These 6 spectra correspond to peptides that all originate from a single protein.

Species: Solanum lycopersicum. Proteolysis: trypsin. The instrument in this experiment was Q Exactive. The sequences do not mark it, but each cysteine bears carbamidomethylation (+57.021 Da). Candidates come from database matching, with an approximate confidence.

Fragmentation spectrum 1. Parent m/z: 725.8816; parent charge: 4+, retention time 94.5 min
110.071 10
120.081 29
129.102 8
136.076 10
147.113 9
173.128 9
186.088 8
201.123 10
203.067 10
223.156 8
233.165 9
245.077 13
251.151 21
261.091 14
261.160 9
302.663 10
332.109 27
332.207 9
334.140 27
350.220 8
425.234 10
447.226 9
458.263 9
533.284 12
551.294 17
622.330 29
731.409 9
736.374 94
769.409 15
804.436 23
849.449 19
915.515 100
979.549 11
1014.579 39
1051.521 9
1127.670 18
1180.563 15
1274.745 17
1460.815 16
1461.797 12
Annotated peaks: 915.515 = y8; 736.374 = b8; 1014.579 = y9; 120.081 = imm(F); 622.330 = b7; 334.140 = internal FGE; 332.109 = internal SDE; 804.436 = y14^2; 251.151 = b2; 849.449 = b9; 1127.670 = y10; 1274.745 = y11; 551.294 = b6; 1460.815 = y13; 1180.563 = b12; 245.077 = internal DE; 533.284 = b6-H2O; 203.067 = internal SD; 110.071 = imm(H); 425.234 = b9^2; 201.123 = internal IS; 302.663 = b7-H2O^2; 1051.521 = b11; 447.226 = internal EIFG; 233.165 = internal IF-CO; 458.263 = y8^2; 147.113 = y1; 332.207 = b3-H2O; 173.128 = internal IS-CO; 261.160 = internal IF; 186.088 = internal AN; 223.156 = a2; 129.102 = y1-H2O; 350.220 = b3
Call: HLVGGSANISDEIFGEFIVPEKAETLK (prob. 99%)

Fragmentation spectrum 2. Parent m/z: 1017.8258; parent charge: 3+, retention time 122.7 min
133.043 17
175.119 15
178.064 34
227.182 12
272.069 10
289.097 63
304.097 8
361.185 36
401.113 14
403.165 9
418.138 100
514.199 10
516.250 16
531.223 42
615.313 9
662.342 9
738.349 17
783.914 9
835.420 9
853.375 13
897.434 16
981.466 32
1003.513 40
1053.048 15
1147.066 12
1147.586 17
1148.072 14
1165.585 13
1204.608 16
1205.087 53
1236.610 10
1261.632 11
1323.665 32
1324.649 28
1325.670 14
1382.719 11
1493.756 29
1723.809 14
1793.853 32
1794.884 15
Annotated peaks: 418.138 = b3; 289.097 = b2; 531.223 = b4; 1003.513 = y19^2; 361.185 = y3; 981.466 = y8; 1793.853 = y17; 1323.665 = y12; 1493.756 = y14; 738.349 = y6; 1147.586 = y10-H2O; 133.043 = a1; 1204.608 = y23^2; 897.434 = y17^2; 1053.048 = y20^2; 175.119 = y1; 401.113 = b3-NH3; 853.375 = y7; 1165.585 = y10; 1147.066 = y22^2; 1236.610 = y11; 514.199 = b4-NH3; 272.069 = b2-NH3; 662.342 = y12^2; 403.165 = internal DGMV; 304.097 = internal DGM
Call: CQELIDGMVLVANDGISAAIKDVYDEGR (prob. 99%)

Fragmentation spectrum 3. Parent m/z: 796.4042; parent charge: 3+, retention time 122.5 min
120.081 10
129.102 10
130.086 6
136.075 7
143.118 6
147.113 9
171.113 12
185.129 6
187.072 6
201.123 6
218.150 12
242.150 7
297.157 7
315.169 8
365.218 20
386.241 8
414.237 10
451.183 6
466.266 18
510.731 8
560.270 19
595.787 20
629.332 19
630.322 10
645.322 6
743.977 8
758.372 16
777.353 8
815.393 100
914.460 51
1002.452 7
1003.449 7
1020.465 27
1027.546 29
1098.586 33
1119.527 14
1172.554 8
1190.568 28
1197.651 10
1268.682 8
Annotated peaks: 815.393 = y7; 914.460 = y8; 1098.586 = y10; 1027.546 = y9; 1190.568 = b12; 1020.465 = b10; 365.218 = y3; 629.332 = y5; 466.266 = y4; 758.372 = y6; 1119.527 = b11; 171.113 = internal VA; 218.150 = y2; 414.237 = b4; 120.081 = imm(F); 1197.651 = y11; 129.102 = y1-H2O; 147.113 = y1; 315.169 = b3; 386.241 = a4; 1172.554 = b12-H2O; 1268.682 = y12; 242.150 = internal AVA; 1003.449 = b10-H2O iso1; 1002.452 = b10-H2O; 297.157 = b3-H2O; 136.075 = imm(Y); 130.086 = y1-NH3; 143.118 = internal VA-CO; 451.183 = internal GEYT; 187.072 = internal AD; 201.123 = b2; 185.129 = internal AL
Call: LSNVDTFADGVAVALVGEYTFAK (prob. 90%)

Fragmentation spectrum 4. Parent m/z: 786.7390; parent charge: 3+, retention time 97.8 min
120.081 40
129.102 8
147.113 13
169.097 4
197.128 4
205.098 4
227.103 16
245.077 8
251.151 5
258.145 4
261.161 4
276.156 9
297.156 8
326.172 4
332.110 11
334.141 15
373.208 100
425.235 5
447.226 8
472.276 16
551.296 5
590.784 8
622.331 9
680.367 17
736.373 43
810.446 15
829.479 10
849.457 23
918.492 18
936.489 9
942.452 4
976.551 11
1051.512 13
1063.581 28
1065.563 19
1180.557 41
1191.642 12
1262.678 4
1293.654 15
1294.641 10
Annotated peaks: 373.208 = y3; 736.373 = b8; 1180.557 = b12; 120.081 = imm(F); 849.457 = b9; 1065.563 = y9; 918.492 = y8; 472.276 = y4; 227.103 = internal PE; 1293.654 = b13; 334.141 = internal FGE; 147.113 = y1; 1051.512 = b11; 332.110 = internal SDE; 936.489 = b10; 276.156 = y2; 622.331 = b7; 245.077 = internal DE; 590.784 = b12^2; 447.226 = internal EIFG; 129.102 = y1-H2O; 251.151 = b2; 425.235 = b9^2; 551.296 = b6; 197.128 = internal VP; 205.098 = internal FG; 258.145 = y2-H2O; 326.172 = internal VPE; 261.161 = internal IF
Call: HLVGGSANISDEIFGEFIVPEK (prob. 99%)

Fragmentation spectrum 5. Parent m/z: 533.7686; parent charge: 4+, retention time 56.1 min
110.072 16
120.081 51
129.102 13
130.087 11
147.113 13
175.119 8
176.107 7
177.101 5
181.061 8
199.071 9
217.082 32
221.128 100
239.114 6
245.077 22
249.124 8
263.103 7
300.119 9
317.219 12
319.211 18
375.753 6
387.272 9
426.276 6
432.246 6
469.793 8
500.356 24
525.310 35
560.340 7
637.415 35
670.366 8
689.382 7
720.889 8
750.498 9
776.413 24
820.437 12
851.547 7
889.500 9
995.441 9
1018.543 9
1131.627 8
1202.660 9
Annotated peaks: 221.128 = a2; 120.081 = imm(F); 217.082 = internal SE; 776.413 = y7; 245.077 = internal DE; 110.072 = imm(H); 129.102 = y1-H2O; 147.113 = y1; 317.219 = y3; 820.437 = y15^2; 130.087 = y1-NH3; 889.500 = y8; 1202.660 = y11; 1018.543 = y9; 199.071 = internal SE-H2O; 249.124 = b2; 1131.627 = y10; 670.366 = y12^2; 720.889 = y13^2; 560.340 = y5; 689.382 = y6; 263.103 = internal FD; 239.114 = internal TH; 432.246 = y4
Call: TFDEAQTHALELSEKDGLK (prob. 99%)

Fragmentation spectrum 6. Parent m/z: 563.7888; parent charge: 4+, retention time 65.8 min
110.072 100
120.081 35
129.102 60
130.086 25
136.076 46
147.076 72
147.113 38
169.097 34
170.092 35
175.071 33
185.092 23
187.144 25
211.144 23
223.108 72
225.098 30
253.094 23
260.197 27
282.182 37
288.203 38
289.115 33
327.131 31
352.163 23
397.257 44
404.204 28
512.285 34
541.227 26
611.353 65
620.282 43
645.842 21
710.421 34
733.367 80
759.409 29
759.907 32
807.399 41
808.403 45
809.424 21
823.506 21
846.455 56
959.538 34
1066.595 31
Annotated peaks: 110.072 = imm(H); 147.076 = a2; 611.353 = y5; 129.102 = y1-H2O; 397.257 = y3; 147.113 = y1; 512.285 = y4; 710.421 = y6; 175.071 = b2; 289.115 = b3; 759.907 = y13^2 iso1; 1066.595 = y9; 759.409 = y13^2; 260.197 = y2; 130.086 = y1-NH3; 352.163 = internal VDH; 645.842 = y11^2; 823.506 = y7
Call: SSNMTTLNLSHNELVVDHLK (prob. 99%)

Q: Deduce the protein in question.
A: Threonine dehydratase 2 biosynthetic, chloroplastic (TD2, P25306).

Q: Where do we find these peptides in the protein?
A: TFDEAQTHALELSEKDGLK (215-233), LSNVDTFADGVAVALVGEYTFAK (313-335), CQELIDGMVLVANDGISAAIKDVYDEGR (336-363), SSNMTTLNLSHNELVVDHLK (482-501), HLVGGSANISDEIFGEFIVPEK (502-523), HLVGGSANISDEIFGEFIVPEKAETLK (502-528).

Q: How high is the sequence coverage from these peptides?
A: 117 of 595 residues (20%).